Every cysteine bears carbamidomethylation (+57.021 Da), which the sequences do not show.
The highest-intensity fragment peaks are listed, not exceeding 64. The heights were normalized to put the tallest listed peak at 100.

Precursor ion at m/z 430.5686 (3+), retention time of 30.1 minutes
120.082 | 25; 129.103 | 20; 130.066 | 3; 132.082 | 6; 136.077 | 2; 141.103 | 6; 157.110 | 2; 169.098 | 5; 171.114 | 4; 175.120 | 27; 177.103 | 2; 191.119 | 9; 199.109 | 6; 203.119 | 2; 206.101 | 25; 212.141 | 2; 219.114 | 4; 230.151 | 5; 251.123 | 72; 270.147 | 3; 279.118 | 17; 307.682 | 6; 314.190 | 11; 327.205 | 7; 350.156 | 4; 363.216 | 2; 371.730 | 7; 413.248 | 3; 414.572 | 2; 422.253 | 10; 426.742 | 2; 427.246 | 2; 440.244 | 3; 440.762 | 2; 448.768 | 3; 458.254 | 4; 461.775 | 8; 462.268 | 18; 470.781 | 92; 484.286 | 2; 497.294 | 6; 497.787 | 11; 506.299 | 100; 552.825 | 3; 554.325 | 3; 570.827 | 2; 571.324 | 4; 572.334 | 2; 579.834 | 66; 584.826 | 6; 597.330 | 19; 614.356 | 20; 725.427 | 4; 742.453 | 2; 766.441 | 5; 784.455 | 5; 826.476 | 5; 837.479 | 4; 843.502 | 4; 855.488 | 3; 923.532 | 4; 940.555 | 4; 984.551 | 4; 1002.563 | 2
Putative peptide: MFAPTKPWRR 99%
Calculated monoisotopic mass: 1288.6863 Da | Matched intensity: 85% | Bond coverage: 7 of 9 | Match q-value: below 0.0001 | Protein match: 60S ribosomal protein L4 (LOC113508986, A0A7E5X5U8) | Species: Trichoplusia ni | Measured neutral mass: 1288.684 Da | Stretches of unproven order: P7-R9
Ion assignments:
120.08 F immonium
141.10 internal AP-CO
157.11 y1-H2O
169.10 internal AP
171.11 internal PT-CO
175.12 y1
191.12 internal FA-CO
199.11 internal PT
212.14 internal TK-H2O
219.11 internal FA
230.15 internal TK
251.12 a2
270.15 internal APT
279.12 b2
307.68 y4++
314.19 y7+++
327.21 internal PTK
350.16 b3
363.22 y5-NH3++
371.73 y5++
413.25 y6-H2O++
422.25 y6++
440.24 internal PWR
461.78 y7-H2O++
462.27 y7-NH3++
470.78 y7++
497.29 y8-H2O++
497.79 y8-NH3++
506.30 y8++
570.83 y9-H2O++
571.32 y9-NH3++
579.83 y9++
597.33 y4-NH3
614.36 y4
725.43 y5-NH3
742.45 y5
766.44 internal PTKPWR
826.48 y6-NH3
843.50 y6
923.53 y7-NH3
940.56 y7

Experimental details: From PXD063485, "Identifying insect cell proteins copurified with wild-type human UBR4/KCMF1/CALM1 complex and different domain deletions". Sample source (organism): Trichoplusia ni. Experimental condition: strain: High Five cells; material: purified recombinant human UBR4/KCMF1/CALM1 complex with copurified insect proteins; extract: HisTrap affinity and size-exclusion purification. The digestion used trypsin. Peptides were fragmented with HCD and the spectra were recorded on Orbitrap Exploris 480.